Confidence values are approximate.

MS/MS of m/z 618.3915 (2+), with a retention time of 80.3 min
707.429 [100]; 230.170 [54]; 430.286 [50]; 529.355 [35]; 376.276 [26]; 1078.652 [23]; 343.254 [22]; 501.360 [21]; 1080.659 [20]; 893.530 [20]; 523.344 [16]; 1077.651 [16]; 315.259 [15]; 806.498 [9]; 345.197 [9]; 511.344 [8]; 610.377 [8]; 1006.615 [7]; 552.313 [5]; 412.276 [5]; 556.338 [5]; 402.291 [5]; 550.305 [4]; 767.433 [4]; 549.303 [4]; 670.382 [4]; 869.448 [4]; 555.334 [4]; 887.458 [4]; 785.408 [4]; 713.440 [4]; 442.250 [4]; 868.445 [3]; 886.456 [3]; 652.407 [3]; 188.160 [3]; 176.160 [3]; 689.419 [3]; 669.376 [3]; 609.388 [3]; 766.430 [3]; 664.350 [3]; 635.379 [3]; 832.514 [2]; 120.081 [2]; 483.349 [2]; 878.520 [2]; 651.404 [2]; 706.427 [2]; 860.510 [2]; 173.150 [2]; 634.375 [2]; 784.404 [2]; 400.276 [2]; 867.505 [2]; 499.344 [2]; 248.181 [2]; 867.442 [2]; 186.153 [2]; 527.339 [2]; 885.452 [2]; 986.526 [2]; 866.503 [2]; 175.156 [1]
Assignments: 707.429 = y4, 230.170 = intact tag, 430.286 = b2, 529.355 = b3, 376.276 = y1, 343.254 = b1, 501.360 = a3, 893.530 = y6, 523.344 = y2, 315.259 = a1, 806.498 = y5, 511.344 = b3-H2O, 610.377 = y3, 412.276 = b2-H2O, 402.291 = a2, 713.440 = b5, 689.419 = y4-H2O, 609.388 = prec-H2O++, 832.514 = a6, 120.081 = immonium F, 860.510 = b6
Best candidate: [+229.1629]-LSVPSFK[+229.1629]
Match confidence: 99%
Could also be: none found
Mods: a TMT 6/10/11-plex tag on the N-terminus and a TMT 6/10/11-plex tag on K7
Chemical formula: C53[13C]8H100N10[15N]2O14
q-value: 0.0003
Neutral mass: 1234.768 Da
Order taken from the database: none
Probably co-isolated: [+229.1629]-DPLNDTVVDQFK[+229.1629] [z=3] - 442.250 = b2, 555.334 = b3, 651.404 = y3, 669.376 = b4, 766.430 = y4, 784.404 = b5, 885.452 = b6

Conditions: Material from Drosophila melanogaster was analysed. The sample: run type: fraction series; strain: w1118; material: thorax (skeletal muscle), male; mixed conditions: age 1 week and 8 weeks; fraction: 14. The digestion used trypsin. Data were collected with HCD fragmentation on Orbitrap Fusion.